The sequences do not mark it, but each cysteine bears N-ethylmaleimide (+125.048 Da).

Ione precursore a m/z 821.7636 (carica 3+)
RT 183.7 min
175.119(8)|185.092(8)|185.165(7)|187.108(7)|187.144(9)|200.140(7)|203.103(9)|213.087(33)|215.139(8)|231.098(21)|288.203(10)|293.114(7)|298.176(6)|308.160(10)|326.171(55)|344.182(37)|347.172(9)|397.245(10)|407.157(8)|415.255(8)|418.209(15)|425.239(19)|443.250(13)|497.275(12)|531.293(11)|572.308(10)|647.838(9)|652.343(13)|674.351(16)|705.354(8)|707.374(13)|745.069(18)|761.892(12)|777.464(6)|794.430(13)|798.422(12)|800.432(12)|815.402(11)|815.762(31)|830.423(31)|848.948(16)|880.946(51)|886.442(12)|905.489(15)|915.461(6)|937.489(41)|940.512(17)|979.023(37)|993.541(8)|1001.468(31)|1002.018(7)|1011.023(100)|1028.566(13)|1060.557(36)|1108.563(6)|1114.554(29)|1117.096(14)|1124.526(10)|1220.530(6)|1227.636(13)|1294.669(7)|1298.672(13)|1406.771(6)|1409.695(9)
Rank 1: ETLVFLTHLDSVDTDRIM[Oxidation]TLK 99%
Modified residues: oxidation on M18
Molecular formula: C108H179N27O36S
Intensity explained: 69%
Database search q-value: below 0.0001
Source protein: Exportin-1 (emb, Q9TVM2)
Species: Drosophila melanogaster
Assigned peaks:
175.119(8) "?"|185.092(8) "?"|185.165(7) "?"|187.108(7) "SV internal"|187.144(9) "TL-CO internal"|200.140(7) "?"|203.103(9) "a(2)"|213.087(33) "b(2)-H2O"|215.139(8) "TL internal"|231.098(21) "b(2)"|288.203(10) "?"|293.114(7) "?"|298.176(6) "?"|308.160(10) "?"|326.171(55) "b(3)-H2O"|344.182(37) "b(3)"|347.172(9) "?"|397.245(10) "?"|407.157(8) "?"|415.255(8) "a(4)"|418.209(15) "?"|425.239(19) "b(4)-H2O"|443.250(13) "b(4)"|497.275(12) "y(8)²⁺"|531.293(11) "?"|572.308(10) "b(5)-H2O"|647.838(9) "y(11)²⁺"|652.343(13) "?"|674.351(16) "?"|705.354(8) "y(12)²⁺"|707.374(13) "y(18)³⁺"|745.069(18) "y(19)³⁺"|761.892(12) "y(13)²⁺"|777.464(6) "y(6)"|794.430(13) "?"|798.422(12) "y(14)-CH4SO²⁺"|800.432(12) "parent-CH4SO³⁺"|815.402(11) "?"|815.762(31) "parent-H2O³⁺"|830.423(31) "y(14)²⁺"|848.948(16) "y(15)-CH4SO²⁺"|880.946(51) "y(15)²⁺"|886.442(12) "?"|905.489(15) "y(16)-CH4SO²⁺"|915.461(6) "?"|937.489(41) "y(16)²⁺"|940.512(17) "?"|979.023(37) "y(17)-CH4SO²⁺"|993.541(8) "y(8)"|1001.468(31) "?"|1002.018(7) "y(17)-H2O²⁺"|1011.023(100) "y(17)²⁺"|1028.566(13) "?"|1060.557(36) "y(18)²⁺"|1108.563(6) "y(9)"|1114.554(29) "?"|1117.096(14) "y(19)²⁺"|1124.526(10) "?"|1220.530(6) "?"|1227.636(13) "?"|1294.669(7) "y(11)"|1298.672(13) "?"|1406.771(6) "?"|1409.695(9) "y(12)"

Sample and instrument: Species sampled: Drosophila melanogaster. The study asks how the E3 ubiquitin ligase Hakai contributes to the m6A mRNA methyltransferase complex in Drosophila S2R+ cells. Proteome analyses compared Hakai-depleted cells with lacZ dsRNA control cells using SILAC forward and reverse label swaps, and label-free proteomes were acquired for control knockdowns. Experimental condition: strain: S2R+; material: cells; genotype: control knockdown (lacZ dsRNA). Proteins were cut into peptides with trypsin. Instrument: Q Exactive Plus (fragmentation by HCD).